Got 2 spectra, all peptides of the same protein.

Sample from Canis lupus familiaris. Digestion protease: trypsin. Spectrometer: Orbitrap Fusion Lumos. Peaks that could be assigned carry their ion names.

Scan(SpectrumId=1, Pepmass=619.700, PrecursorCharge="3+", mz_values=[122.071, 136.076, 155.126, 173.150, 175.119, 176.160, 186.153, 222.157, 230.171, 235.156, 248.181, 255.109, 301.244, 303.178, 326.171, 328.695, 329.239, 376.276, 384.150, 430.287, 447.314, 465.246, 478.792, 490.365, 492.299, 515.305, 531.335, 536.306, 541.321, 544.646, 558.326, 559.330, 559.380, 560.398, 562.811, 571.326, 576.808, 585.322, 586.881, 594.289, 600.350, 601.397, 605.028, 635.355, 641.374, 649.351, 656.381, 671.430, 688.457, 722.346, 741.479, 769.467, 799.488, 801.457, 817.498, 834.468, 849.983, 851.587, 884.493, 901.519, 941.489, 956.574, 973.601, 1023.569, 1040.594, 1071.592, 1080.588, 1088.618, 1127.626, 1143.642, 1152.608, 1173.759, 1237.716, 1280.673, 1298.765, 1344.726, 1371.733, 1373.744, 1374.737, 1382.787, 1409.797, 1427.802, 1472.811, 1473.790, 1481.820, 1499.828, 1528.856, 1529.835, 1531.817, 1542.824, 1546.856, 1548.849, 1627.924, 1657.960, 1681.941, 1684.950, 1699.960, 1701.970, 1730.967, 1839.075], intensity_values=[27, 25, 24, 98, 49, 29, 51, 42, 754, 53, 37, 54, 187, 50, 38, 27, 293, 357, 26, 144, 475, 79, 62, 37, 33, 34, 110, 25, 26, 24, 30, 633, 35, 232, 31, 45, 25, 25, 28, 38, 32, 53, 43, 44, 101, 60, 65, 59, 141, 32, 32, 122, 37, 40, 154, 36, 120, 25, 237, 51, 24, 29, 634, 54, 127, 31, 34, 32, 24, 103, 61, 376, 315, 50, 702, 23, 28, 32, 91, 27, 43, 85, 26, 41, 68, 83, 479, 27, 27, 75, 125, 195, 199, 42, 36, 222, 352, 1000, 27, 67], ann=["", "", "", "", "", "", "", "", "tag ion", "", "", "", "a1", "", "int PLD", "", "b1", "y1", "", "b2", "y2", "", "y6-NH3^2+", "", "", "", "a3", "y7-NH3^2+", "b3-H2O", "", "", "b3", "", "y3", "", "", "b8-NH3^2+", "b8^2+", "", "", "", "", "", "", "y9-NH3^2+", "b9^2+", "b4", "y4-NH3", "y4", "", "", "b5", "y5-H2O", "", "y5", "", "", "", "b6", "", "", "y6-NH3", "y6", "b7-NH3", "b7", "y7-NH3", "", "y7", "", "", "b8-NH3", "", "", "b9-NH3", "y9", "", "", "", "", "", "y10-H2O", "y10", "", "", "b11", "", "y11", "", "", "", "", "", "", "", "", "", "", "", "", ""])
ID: (+229.16)-VTEPLDREQIAK(+229.16) (99%)

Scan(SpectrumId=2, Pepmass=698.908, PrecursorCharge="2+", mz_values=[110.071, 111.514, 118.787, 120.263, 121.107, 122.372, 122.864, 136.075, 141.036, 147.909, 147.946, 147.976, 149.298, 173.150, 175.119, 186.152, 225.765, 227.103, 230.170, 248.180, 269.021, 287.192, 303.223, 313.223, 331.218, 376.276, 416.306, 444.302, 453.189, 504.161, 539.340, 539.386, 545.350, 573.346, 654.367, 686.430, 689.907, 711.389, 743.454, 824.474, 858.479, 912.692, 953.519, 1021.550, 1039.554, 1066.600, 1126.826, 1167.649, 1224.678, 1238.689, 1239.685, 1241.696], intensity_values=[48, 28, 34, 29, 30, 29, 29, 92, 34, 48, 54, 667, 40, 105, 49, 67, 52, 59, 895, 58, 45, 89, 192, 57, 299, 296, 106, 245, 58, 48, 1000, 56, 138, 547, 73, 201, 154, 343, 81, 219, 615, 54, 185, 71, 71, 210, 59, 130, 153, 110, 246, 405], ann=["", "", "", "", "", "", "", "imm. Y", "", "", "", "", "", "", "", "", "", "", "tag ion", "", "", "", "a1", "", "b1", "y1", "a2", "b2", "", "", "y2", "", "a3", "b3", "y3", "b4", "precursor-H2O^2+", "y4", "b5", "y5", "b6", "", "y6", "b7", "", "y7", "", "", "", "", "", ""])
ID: (+229.16)-TLELGDYK(+229.16) (99%)

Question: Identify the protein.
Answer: Cadherin-1 (CDH1, F1PAA9).

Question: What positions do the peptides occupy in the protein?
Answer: VTEPLDREQIAK (218-229), TLELGDYK (659-666).

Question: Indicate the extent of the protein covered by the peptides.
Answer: 2% of the sequence (20 out of 885 residues).